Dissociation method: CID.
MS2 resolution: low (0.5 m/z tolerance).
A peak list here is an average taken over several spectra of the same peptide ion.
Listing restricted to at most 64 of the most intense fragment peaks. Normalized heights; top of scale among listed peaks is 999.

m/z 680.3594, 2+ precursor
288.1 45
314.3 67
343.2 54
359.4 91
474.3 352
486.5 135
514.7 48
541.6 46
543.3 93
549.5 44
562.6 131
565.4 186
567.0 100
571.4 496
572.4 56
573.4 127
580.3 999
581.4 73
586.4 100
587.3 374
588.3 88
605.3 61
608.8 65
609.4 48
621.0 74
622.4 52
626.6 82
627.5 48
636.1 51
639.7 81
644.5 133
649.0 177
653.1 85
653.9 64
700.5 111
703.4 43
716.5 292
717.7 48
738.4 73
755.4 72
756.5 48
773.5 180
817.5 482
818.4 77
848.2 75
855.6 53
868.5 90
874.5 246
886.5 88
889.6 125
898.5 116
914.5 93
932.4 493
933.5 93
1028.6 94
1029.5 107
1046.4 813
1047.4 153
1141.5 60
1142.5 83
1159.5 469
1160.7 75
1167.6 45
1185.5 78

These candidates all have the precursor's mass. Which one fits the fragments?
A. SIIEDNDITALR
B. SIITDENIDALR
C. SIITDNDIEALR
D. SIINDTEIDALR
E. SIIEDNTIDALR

D: SIINDTEIDALR.

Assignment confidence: 99%
Peak annotations: y10^2 at 580.3, y9 at 1046.4, y10-18^2 at 571.4, y8 at 932.4, y7 at 817.5, y10 at 1159.5, y5 at 587.3, y4 at 474.3, y6 at 716.5, b7 at 773.5, y9 isotope at 1047.4, b6 at 644.5, y9-17 at 1029.5, y9-18 at 1028.6, y8-18 at 914.5, y8 isotope at 933.5, b5 at 543.3, y3 at 359.4, b8-18 at 868.5, y5 isotope at 588.3, b8 at 886.5, y10-17 at 1142.5, b11 at 1185.5, y7 isotope at 818.4, y10 isotope at 1160.7, b7-18 at 755.4, b3 at 314.3, y10-18 at 1141.5, b11-18 at 1167.6, y2 at 288.1